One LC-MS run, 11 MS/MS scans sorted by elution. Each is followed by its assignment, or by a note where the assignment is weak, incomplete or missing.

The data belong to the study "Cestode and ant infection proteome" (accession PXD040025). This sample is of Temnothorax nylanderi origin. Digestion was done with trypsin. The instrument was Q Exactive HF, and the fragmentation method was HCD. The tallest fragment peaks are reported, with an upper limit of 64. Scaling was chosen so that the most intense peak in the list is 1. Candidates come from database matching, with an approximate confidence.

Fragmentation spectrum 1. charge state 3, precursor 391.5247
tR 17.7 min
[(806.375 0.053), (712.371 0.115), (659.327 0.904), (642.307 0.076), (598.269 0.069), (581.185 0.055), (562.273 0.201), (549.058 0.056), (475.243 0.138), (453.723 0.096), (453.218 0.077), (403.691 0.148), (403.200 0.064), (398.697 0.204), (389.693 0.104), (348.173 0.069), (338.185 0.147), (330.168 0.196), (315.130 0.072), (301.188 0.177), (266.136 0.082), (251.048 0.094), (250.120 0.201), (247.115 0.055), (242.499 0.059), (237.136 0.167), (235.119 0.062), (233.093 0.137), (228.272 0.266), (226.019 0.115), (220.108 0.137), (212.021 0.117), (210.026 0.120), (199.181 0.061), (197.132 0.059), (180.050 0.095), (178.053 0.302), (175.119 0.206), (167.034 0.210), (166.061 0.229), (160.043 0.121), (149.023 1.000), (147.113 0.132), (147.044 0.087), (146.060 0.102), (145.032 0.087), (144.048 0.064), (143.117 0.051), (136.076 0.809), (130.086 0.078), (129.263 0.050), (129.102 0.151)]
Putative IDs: {"NYVHPSHYR": 0.99}
PTMs: none
Cleavages seen: 6 of 8
Cleavage: one end was not made by the enzyme
Fragment assignments: {"175.12": "y1", "338.19": "y2", "475.24": "y3", "562.27": "y4", "659.33": "y5", "330.17": "y5 2+", "398.70": "y6 2+", "266.14": "y6 3+", "642.31": "y5-NH3", "389.69": "y6-H2O 2+", "250.12": "a2", "136.08": "imm(Y)"}

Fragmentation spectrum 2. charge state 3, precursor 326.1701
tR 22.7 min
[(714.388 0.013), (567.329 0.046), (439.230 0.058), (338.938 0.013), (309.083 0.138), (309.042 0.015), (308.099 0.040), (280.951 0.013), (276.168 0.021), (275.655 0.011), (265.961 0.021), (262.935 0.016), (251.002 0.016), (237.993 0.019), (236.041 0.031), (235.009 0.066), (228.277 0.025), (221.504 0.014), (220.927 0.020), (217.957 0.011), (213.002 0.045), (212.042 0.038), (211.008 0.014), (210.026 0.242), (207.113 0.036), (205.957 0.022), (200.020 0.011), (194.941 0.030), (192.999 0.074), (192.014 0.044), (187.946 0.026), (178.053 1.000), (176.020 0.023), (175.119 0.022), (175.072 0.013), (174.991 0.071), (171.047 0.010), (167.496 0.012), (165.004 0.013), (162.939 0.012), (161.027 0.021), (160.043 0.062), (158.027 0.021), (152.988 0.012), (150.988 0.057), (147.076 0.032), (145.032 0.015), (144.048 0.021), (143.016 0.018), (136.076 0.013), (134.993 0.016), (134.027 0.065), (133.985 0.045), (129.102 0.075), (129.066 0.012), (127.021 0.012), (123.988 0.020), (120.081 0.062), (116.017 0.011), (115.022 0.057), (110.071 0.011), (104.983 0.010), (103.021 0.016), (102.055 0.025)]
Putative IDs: {"SSSFKYTR as its M+1 isotope": 0.90}
PTMs: none
Cleavages seen: 6 of 7
Fragment assignments: {"175.12": "y1", "276.17": "y2", "439.23": "y3", "567.33": "y4", "714.39": "y5", "175.07": "b2", "275.66": "y4-NH3 2+", "147.08": "a2", "120.08": "imm(F)", "136.08": "imm(Y)"}

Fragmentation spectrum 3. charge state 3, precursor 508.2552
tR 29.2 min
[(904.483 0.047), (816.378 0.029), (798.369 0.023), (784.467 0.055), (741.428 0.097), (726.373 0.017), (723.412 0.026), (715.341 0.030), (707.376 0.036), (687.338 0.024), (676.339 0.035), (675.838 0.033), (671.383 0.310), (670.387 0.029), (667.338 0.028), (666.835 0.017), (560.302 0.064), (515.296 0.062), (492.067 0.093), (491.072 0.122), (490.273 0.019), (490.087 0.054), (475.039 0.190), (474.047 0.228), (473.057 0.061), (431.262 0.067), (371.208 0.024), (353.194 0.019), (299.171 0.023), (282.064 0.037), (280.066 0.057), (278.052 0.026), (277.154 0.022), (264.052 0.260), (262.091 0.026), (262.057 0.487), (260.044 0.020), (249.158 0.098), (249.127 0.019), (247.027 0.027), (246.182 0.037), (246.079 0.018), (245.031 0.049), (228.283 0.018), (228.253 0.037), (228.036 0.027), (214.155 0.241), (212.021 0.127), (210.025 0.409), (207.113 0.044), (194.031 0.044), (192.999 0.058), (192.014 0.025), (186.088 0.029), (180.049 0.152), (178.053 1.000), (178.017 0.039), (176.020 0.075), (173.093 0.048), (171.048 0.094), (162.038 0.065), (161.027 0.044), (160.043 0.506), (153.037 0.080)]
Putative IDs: {"ATQREETFEGQVK": 0.90}
PTMs: none
Cleavages seen: 6 of 12
Cleavage: one end was not made by the enzyme
Fragment assignments: {"246.18": "y2", "431.26": "y4", "560.30": "y5", "707.38": "y6", "675.84": "y11 2+", "173.09": "b2", "715.34": "b6", "816.38": "b7", "666.84": "y11-H2O 2+", "798.37": "b7-H2O", "667.34": "y11-H2O 2+ M+1", "676.34": "y11 2+ M+1"}

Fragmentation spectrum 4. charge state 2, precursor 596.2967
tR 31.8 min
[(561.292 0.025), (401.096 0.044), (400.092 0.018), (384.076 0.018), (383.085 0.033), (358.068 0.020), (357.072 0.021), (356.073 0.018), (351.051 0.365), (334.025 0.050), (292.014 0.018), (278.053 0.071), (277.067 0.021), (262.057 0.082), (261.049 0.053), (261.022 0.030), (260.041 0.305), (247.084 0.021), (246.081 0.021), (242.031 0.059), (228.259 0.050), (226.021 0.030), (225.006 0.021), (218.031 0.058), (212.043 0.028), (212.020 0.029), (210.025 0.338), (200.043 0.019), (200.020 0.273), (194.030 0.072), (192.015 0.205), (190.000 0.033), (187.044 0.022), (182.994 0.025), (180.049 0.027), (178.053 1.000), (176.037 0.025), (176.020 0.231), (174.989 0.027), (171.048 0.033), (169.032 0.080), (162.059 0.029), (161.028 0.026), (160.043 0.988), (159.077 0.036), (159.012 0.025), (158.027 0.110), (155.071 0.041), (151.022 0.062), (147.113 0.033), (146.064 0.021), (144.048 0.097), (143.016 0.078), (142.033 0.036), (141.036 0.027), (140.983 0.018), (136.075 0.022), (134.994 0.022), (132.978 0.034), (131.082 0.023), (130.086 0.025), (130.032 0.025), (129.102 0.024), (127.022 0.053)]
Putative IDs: {"TGGSTNIEGEVK": 0.25}
Fragment assignments: {"147.11": "y1", "561.29": "y5", "159.08": "b2", "129.10": "y1-H2O", "130.09": "y1-NH3", "131.08": "a2"}

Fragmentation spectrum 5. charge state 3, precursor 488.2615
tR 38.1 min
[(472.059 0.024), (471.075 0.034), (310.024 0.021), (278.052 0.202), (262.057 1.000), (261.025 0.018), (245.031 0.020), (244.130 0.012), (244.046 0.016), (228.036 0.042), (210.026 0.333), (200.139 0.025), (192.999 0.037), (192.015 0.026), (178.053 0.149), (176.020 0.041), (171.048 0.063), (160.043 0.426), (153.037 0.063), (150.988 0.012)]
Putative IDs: {"[Carbamidomethyl]-GLDHIRDPQLNK": 0.15, "GLDH[Carbamidomethyl]IRDPQLNK": 0.15}
The doubt is over which residue is modified.
Fragment assignments, assuming the first: {"244.13": "y2-NH3", "200.14": "a2"}

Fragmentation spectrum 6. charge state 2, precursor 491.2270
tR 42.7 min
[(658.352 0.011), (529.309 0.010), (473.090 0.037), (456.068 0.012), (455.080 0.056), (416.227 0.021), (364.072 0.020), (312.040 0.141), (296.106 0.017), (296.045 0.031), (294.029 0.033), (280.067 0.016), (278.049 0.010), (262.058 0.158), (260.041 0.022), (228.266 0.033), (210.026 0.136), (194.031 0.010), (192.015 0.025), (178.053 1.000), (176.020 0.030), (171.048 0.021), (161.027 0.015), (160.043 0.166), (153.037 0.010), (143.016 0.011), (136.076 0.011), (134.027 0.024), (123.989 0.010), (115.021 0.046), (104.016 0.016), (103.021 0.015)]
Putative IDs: {"C[Carbamidomethyl]YELPSGR": 0.75}
Fragment assignments: {"416.23": "y4", "529.31": "y5", "658.35": "y6", "296.11": "a2", "136.08": "imm(Y)"}

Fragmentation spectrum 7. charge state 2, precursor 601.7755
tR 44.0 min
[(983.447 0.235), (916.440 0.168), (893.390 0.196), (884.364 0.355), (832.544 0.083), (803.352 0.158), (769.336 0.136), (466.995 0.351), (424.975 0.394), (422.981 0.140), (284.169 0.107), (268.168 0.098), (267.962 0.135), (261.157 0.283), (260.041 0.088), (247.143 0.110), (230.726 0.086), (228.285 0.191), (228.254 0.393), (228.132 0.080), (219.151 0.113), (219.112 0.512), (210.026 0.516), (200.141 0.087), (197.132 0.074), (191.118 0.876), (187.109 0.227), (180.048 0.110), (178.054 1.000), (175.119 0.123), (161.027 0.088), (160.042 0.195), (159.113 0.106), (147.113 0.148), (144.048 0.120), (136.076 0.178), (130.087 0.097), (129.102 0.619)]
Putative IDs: {"AFVDDTYENK as its M+1 isotope": 0.99}
PTMs: none
Cleavages seen: 5 of 9
Fragment assignments: {"147.11": "y1", "261.16": "y2", "769.34": "y6", "884.36": "y7", "219.11": "b2", "129.10": "y1-H2O", "130.09": "y1-NH3", "191.12": "a2", "136.08": "imm(Y)"}

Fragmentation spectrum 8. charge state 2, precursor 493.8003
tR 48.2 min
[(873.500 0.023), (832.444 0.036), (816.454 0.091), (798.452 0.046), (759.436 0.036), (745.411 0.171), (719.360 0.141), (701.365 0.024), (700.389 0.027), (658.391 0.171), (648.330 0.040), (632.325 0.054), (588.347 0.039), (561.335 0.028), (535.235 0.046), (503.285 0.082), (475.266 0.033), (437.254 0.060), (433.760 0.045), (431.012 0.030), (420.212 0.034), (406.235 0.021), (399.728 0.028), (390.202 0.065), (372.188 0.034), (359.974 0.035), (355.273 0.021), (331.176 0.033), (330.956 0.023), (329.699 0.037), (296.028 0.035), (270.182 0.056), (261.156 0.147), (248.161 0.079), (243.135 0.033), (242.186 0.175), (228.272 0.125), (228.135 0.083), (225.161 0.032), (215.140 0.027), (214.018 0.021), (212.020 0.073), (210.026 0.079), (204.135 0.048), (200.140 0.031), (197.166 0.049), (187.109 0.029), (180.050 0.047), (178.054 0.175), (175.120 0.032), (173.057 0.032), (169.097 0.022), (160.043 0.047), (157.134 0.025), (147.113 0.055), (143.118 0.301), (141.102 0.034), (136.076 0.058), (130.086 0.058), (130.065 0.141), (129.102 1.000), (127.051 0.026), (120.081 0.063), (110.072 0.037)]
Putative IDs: {"LKLELE[Carbamidomethyl]GK": 0.75}
Fragment assignments: {"147.11": "y1", "204.14": "y2", "390.20": "y3", "503.29": "y4", "632.33": "y5", "745.41": "y6", "873.50": "y7", "437.25": "y7 2+", "242.19": "b2", "355.27": "b3", "129.10": "y1-H2O", "130.09": "y1-NH3", "187.11": "y2-NH3", "372.19": "y3-H2O", "243.14": "y4-H2O 2+", "225.16": "b2-NH3"}

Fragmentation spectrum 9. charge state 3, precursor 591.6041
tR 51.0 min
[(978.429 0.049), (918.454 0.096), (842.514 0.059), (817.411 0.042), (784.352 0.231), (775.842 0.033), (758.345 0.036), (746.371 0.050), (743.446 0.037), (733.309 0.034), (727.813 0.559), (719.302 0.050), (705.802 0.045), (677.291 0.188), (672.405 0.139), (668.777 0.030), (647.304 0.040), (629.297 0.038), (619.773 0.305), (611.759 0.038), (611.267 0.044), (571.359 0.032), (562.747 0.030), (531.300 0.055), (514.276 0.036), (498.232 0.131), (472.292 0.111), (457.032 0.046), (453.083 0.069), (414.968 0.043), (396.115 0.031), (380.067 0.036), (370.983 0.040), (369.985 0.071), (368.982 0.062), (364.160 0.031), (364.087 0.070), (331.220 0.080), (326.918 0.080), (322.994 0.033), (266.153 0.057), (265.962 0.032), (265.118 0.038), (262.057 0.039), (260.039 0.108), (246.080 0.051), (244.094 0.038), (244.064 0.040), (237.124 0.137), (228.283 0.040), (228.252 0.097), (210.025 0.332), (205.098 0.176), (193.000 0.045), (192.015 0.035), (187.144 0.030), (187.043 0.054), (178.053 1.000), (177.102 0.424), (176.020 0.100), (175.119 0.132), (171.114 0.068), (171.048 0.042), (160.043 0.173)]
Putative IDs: {"GFITDNEGYEDAERR as its M+1 isotope": 0.99}
PTMs: none
Cleavages seen: 9 of 14
Fragment assignments: {"175.12": "y1", "331.22": "y2", "531.30": "y4", "266.15": "y4 2+", "498.23": "y8 2+", "562.75": "y9 2+", "619.77": "y10 2+", "677.29": "y11 2+", "727.81": "y12 2+", "784.35": "y13 2+", "205.10": "b2", "514.28": "y4-NH3", "629.30": "y5-NH3", "758.35": "y6-NH3", "978.43": "y8-NH3", "611.27": "y10-NH3 2+", "668.78": "y11-NH3 2+", "719.30": "y12-NH3 2+", "775.84": "y13-NH3 2+", "177.10": "a2", "244.09": "int(NE)"}

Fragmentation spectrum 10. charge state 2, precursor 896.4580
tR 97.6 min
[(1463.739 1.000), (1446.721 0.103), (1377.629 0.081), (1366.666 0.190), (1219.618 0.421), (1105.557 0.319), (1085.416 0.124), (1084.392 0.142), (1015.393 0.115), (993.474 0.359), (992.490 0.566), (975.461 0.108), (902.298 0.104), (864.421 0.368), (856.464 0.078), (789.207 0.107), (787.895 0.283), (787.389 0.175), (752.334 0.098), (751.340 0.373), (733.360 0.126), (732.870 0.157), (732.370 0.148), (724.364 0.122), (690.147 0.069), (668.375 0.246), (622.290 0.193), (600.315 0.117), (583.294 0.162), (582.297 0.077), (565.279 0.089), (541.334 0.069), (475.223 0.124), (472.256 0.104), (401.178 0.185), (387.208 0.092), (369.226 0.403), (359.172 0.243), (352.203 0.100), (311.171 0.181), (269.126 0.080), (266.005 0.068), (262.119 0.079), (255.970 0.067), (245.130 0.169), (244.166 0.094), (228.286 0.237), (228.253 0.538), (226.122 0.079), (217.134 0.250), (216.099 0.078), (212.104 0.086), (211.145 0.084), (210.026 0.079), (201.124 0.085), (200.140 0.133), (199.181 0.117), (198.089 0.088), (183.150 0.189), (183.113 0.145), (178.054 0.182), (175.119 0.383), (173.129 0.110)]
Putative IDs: {"LSQPFNLQLEFNE[Carbamidomethyl]R": 0.65, "LSQPFNLQLE[Carbamidomethyl]FNER": 0.05}
The doubt is over which residue is modified.
Fragment assignments, assuming the first: {"175.12": "y1", "475.22": "y3", "622.29": "y4", "751.34": "y5", "864.42": "y6", "992.49": "y7", "1105.56": "y8", "1219.62": "y9", "1366.67": "y10", "1463.74": "y11", "732.37": "y11 2+", "201.12": "b2", "975.46": "y7-NH3", "1446.72": "y11-NH3", "787.39": "y12-H2O 2+", "787.90": "y12-NH3 2+", "183.11": "b2-H2O", "311.17": "b3-H2O", "173.13": "a2", "198.09": "int(SQ-H2O)", "216.10": "int(SQ)", "217.13": "int(PF-CO)", "245.13": "int(PF)", "262.12": "int(FN)", "359.17": "int(PFN)", "472.26": "int(PFNL)", "600.32": "int(PFNLQ)", "732.87": "y11 2+ M+1"}

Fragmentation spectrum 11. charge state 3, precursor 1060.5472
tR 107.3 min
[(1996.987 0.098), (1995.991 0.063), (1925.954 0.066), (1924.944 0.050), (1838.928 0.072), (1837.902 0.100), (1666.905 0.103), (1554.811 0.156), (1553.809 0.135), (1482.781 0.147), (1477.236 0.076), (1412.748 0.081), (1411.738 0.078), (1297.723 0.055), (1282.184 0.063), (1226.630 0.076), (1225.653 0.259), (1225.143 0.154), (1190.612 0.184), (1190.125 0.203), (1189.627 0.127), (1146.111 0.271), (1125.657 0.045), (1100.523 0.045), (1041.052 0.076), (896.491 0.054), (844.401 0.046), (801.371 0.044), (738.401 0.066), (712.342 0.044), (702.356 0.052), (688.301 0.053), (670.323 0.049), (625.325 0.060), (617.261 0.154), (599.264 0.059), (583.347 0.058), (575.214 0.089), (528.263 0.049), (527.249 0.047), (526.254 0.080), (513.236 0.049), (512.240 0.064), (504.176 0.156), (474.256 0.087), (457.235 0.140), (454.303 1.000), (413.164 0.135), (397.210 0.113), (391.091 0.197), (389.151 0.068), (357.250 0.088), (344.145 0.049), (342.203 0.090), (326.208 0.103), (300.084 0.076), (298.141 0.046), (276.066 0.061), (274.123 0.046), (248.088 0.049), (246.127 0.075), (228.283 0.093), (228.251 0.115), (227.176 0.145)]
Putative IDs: {"LIDDC[Carbamidomethyl]IASPLADDLLAANGN[Deamidated]KTEALEPPLK as its M+1 isotope": 0.45, "LIDDC[Carbamidomethyl]IASPLADDLLAAN[Deamidated]GNKTEALEPPLK as its M+1 isotope": 0.45}
Fragment assignments, assuming the first: {"357.25": "y3", "454.30": "y4", "583.35": "y5", "1125.66": "y10", "1411.74": "y13", "1482.78": "y14", "1553.81": "y15", "1666.91": "y16", "1041.05": "y20 2+", "1146.11": "y22 2+", "1189.63": "y23 2+", "1225.14": "y24 2+", "227.18": "b2", "342.20": "b3", "457.24": "b4", "617.26": "b5", "712.34": "b6-H2O", "246.13": "int(C[Carbamidomethyl]I-CO)", "274.12": "int(C[Carbamidomethyl]I)", "276.07": "int(DC[Carbamidomethyl])", "344.15": "int(IDD)", "389.15": "int(DC[Carbamidomethyl]I)", "391.09": "int(DDC[Carbamidomethyl])", "397.21": "int(PLAD)", "504.18": "int(IDDC[Carbamidomethyl])", "1190.13": "y23 2+ M+1", "1225.65": "y24 2+ M+1", "1412.75": "y13 M+1", "1554.81": "y15 M+1"}